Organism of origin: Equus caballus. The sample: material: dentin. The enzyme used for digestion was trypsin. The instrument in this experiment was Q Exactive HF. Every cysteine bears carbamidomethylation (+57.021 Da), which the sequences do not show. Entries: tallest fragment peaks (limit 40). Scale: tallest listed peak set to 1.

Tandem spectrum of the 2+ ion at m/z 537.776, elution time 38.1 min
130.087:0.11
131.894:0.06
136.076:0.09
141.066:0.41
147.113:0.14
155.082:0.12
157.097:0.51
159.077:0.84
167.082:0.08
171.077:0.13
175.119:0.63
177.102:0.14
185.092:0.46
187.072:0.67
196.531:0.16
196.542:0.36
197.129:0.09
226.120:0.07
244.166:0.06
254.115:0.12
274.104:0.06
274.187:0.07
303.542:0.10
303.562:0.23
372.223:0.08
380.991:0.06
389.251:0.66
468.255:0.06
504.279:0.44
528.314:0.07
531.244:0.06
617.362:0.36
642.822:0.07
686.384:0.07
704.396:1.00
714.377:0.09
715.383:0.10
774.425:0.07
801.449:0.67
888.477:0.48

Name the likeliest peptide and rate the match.
GESPSLDTLR, 99%

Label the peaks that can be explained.
175.119 [y1] | 389.251 [y3] | 504.279 [y4] | 617.362 [y5] | 704.396 [y6] | 801.449 [y7] | 888.477 [y8] | 187.072 [b2] | 274.104 [b3] | 372.223 [y3-NH3] | 686.384 [y6-H2O] | 159.077 [a2] | 157.097 [int. SP-CO] | 167.082 [int. SP-H2O] | 185.092 [int. SP]